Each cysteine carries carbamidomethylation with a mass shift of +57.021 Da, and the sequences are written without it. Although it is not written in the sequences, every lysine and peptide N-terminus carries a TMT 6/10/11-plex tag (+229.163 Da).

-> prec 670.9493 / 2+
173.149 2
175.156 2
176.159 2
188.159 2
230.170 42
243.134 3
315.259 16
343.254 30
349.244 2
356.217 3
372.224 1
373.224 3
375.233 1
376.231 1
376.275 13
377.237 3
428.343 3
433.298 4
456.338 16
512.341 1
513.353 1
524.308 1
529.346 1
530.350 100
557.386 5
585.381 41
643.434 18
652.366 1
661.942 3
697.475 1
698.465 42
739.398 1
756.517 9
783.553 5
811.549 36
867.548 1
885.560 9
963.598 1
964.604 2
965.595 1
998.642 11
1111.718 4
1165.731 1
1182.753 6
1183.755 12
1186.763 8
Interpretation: LLELLPGK
Match confidence: 0.99
Next best: nothing close
Elemental formula: C58[13C]8H115N11[15N]2O15
Calculated mass: 1339.8845 Da
Backbone bonds with an ion: 7 of 7
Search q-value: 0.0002
Neutral mass: 1339.884 Da
Order not fixed by the main ion series: none
Peak annotations:
  530.350 y3
  230.170 cleaved tag
  698.465 b4
  585.381 b3
  811.549 b5
  343.254 b1
  643.434 y4
  315.259 a1
  456.338 b2
  376.275 y1
  998.642 y7
  756.517 y5
  885.560 y6
  557.386 a3
  783.553 a5
  433.298 y2
  356.217 LEL internal
  428.343 a2
  243.134 LE internal
  661.942 precursor-H2O++
  867.548 y6-H2O
  512.341 y3-H2O

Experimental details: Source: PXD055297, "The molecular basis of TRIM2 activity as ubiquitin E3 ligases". Species in the dataset: Homo sapiens and Mus musculus. Experimental condition: method: TMT isobaric labelling, high pH reversed-phase fractionation, nanoLC-MS/MS DDA; fraction: fraction 7. Digestion was done with trypsin. Precursors were fragmented using HCD.